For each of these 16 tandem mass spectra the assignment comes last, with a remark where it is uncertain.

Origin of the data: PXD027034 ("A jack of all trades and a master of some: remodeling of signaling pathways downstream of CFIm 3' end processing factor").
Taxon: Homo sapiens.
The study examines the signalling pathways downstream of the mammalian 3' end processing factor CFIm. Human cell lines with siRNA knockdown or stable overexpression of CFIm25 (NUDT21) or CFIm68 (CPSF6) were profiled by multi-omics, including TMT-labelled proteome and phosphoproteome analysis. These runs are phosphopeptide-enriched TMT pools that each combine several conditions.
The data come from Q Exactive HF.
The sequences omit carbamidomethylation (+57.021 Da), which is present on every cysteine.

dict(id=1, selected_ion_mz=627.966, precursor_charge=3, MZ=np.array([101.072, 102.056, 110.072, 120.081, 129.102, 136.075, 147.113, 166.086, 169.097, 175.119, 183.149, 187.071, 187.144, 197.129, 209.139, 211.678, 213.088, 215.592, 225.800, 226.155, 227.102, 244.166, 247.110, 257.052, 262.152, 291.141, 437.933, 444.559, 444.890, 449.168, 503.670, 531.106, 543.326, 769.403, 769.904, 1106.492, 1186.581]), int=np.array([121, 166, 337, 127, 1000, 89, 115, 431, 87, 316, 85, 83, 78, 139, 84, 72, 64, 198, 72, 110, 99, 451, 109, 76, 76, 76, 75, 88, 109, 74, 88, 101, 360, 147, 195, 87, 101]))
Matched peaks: no assignments
Candidate peptides: no peptide assigned

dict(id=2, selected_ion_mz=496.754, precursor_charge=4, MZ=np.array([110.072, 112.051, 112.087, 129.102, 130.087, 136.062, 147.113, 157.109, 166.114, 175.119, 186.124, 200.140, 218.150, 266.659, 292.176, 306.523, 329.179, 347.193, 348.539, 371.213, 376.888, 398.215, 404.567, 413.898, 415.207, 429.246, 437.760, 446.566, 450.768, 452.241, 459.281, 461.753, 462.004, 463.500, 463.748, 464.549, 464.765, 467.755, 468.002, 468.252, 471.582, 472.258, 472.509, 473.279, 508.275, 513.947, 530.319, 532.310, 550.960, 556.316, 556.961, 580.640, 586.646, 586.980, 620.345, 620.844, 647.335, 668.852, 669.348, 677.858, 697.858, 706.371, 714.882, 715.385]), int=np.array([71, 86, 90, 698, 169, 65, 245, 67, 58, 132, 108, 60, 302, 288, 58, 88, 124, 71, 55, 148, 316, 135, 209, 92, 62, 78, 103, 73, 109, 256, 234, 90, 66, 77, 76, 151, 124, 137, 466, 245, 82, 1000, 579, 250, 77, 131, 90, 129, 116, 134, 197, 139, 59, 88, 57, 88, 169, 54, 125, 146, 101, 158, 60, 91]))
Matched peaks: no assignments
Candidate peptides: none found

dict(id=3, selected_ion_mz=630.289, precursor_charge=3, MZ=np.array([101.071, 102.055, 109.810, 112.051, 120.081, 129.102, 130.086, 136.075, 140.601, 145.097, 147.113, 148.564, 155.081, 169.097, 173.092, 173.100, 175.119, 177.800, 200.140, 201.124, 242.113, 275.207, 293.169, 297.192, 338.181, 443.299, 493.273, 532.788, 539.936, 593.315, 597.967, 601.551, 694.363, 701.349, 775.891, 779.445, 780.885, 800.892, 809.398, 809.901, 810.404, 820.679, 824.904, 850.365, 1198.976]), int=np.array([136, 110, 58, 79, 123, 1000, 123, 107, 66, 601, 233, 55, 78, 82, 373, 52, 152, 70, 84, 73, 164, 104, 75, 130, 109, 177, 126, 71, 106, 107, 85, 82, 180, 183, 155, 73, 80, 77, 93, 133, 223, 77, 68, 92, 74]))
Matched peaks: no assignments
Candidate peptides: unknown

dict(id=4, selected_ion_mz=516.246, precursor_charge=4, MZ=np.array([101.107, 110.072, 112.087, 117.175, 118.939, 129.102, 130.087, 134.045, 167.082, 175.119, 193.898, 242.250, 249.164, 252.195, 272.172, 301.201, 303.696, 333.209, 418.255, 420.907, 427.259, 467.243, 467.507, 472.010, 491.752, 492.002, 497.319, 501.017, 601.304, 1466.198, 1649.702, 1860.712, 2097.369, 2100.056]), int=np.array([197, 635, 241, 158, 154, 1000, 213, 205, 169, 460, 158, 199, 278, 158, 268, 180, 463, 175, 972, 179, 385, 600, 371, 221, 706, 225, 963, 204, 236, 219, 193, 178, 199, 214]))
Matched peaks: no assignments
Candidate peptides: none found

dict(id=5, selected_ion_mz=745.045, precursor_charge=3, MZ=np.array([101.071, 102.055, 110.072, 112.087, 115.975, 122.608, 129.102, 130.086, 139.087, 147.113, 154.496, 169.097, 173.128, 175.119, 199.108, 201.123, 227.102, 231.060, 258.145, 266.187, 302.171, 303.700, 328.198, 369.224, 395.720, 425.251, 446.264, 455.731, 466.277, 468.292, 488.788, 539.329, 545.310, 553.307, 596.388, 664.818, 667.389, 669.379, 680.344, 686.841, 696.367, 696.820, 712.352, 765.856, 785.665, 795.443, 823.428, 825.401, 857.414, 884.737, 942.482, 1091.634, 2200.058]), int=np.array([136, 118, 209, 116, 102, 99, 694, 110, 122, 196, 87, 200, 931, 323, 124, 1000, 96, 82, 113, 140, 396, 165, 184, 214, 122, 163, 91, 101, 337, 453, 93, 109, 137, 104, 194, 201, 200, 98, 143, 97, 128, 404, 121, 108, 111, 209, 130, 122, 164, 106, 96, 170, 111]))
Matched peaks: no assignments
Candidate peptides: none found

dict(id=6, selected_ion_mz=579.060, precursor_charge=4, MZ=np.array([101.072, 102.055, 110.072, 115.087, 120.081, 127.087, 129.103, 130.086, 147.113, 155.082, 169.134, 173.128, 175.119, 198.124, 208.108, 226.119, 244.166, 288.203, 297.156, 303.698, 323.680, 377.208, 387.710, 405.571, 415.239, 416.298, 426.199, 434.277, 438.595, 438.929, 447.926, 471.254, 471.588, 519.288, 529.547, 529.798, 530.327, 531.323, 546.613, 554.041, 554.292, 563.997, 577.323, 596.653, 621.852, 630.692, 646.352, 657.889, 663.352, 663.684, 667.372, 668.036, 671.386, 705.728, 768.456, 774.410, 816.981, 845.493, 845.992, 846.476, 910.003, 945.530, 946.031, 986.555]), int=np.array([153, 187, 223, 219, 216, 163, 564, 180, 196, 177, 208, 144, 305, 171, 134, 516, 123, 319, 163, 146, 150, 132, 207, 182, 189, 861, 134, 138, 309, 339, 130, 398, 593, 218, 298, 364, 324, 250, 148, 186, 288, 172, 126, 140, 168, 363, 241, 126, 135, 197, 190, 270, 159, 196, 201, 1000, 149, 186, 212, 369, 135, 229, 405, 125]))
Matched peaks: no assignments
Candidate peptides: none found

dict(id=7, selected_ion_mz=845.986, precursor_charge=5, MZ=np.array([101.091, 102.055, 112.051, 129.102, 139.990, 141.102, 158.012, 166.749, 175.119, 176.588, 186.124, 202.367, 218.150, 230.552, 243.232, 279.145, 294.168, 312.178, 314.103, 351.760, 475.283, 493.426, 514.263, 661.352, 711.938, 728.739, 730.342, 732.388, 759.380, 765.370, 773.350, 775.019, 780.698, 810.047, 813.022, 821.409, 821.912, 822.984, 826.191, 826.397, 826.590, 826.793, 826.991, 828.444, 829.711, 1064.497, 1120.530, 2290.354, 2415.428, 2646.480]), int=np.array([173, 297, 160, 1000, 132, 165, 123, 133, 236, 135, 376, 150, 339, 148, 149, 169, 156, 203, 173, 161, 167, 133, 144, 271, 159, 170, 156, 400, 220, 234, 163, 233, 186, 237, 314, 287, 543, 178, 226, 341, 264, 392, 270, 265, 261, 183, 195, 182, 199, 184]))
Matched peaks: no assignments
Candidate peptides: no confident match

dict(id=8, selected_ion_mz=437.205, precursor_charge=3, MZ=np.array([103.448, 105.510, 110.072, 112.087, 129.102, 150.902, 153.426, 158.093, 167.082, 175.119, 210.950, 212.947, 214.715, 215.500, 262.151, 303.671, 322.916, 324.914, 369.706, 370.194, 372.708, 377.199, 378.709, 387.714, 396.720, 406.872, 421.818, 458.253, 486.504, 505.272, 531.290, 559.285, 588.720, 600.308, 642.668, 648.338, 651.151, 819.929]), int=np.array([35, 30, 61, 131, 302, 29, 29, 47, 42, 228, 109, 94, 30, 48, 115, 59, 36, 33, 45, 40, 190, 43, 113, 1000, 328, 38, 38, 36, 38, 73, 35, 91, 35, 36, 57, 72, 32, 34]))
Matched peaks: no assignments
Candidate peptides: unidentified

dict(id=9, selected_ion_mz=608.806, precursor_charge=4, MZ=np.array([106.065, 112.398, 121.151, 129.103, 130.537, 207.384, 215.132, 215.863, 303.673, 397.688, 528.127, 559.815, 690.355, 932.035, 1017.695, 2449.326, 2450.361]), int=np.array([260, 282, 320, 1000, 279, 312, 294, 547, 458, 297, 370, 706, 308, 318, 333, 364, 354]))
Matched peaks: no assignments
Candidate peptides: unidentified

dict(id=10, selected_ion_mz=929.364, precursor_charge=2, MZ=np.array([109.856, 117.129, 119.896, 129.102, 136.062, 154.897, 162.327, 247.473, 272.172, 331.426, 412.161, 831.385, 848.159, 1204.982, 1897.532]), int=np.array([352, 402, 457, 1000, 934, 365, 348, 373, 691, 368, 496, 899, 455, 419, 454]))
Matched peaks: no assignments
Candidate peptides: not identified

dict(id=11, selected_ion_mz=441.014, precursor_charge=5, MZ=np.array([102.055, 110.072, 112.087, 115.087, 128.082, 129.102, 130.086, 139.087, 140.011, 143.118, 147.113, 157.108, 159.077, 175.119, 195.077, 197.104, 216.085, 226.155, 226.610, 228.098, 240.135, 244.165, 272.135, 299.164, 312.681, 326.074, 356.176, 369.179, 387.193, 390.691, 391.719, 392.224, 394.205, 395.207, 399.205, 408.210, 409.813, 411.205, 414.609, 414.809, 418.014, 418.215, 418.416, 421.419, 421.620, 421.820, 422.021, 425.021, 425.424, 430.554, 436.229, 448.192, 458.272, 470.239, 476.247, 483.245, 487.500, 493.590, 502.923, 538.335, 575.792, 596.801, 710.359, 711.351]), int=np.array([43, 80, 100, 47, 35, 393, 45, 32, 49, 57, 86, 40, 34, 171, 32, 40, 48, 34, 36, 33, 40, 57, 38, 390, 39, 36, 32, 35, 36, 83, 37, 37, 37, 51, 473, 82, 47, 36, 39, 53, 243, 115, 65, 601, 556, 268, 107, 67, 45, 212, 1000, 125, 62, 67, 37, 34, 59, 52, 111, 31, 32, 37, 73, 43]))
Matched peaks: no assignments
Candidate peptides: unknown

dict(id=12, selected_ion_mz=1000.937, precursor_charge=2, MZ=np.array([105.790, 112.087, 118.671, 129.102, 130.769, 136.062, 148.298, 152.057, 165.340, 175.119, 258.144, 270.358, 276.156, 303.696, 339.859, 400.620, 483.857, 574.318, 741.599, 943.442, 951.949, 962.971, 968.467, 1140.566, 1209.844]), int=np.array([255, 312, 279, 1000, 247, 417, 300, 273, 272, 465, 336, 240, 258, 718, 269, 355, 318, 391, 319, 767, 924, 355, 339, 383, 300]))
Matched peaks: no assignments
Candidate peptides: unknown

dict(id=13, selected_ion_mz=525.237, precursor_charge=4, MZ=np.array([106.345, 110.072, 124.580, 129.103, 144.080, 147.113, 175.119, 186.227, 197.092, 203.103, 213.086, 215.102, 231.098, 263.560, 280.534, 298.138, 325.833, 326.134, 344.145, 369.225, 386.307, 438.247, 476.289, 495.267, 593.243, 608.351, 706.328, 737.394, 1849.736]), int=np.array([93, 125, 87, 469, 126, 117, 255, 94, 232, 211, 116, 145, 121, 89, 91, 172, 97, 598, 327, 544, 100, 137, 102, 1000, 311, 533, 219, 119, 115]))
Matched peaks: no assignments
Candidate peptides: none found

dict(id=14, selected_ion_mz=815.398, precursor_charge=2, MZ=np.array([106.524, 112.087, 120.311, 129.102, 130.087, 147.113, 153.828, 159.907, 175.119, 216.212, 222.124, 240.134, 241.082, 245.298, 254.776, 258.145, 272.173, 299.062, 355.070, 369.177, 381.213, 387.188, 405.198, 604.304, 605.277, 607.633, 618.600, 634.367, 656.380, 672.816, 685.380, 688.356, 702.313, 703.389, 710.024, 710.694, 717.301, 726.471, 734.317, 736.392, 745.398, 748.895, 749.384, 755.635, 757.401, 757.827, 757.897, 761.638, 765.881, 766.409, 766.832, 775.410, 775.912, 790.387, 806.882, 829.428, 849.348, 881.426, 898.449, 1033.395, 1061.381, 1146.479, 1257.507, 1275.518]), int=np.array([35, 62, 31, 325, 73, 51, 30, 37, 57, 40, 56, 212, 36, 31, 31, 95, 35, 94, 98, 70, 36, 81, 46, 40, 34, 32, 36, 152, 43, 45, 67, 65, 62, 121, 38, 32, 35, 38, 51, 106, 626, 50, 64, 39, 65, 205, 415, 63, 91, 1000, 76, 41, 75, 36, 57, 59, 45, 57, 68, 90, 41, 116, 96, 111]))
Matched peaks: no assignments
Candidate peptides: no peptide assigned

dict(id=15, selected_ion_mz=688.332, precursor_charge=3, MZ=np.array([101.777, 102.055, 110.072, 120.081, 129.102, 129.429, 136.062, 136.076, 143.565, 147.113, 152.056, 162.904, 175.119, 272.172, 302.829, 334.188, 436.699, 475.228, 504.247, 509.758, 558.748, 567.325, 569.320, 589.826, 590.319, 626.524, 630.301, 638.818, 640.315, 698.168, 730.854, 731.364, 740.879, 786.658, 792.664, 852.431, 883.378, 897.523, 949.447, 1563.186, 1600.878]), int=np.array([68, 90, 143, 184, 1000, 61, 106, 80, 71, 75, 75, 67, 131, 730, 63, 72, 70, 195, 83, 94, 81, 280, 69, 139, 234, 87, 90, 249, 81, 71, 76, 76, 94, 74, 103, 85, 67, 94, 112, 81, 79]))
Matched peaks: no assignments
Candidate peptides: not identified

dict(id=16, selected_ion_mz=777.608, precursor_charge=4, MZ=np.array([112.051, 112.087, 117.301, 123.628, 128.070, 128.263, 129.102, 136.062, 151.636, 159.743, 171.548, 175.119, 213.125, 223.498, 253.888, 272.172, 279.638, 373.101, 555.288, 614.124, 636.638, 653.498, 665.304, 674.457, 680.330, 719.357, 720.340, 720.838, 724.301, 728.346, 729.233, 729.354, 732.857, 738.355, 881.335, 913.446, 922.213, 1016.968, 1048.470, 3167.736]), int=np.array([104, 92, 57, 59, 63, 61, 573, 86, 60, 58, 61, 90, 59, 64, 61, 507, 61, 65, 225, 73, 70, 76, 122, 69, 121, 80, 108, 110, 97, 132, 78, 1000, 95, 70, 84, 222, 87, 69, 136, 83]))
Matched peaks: no assignments
Candidate peptides: unidentified